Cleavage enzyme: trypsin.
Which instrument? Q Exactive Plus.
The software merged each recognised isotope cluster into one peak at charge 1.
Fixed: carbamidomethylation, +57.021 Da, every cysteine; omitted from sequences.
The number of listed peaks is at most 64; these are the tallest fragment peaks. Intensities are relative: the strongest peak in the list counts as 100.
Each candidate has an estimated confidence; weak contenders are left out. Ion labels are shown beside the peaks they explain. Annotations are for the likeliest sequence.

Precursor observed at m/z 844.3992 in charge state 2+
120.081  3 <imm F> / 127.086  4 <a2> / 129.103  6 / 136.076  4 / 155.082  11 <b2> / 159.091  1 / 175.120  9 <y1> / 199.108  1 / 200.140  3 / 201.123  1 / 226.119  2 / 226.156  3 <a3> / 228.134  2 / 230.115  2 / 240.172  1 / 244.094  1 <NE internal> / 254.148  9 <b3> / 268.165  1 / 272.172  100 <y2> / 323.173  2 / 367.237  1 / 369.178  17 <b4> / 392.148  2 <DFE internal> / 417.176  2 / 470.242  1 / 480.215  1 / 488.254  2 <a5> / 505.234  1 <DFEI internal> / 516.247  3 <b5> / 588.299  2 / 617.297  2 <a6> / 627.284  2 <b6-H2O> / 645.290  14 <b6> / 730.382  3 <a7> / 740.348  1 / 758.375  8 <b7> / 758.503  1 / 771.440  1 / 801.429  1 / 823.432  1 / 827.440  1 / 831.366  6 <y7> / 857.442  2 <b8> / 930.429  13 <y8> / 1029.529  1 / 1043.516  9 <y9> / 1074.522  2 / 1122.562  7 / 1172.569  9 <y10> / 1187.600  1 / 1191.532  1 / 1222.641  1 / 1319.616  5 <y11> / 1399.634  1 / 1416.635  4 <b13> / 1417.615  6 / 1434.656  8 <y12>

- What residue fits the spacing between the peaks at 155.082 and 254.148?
  Subtraction gives 99.066, which matches the residue mass of valine (V) (99.068).

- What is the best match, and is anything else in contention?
  PGVDFEIVNNESDPR
Certainty: firm, 99%
Close rivals: -

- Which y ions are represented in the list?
  y1, y2, y7, y8, y9, y10, y11 and y12.

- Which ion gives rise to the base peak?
  You are looking at y2 at m/z 272.172, which corresponds to the last 2 residues (PR), charge 1+.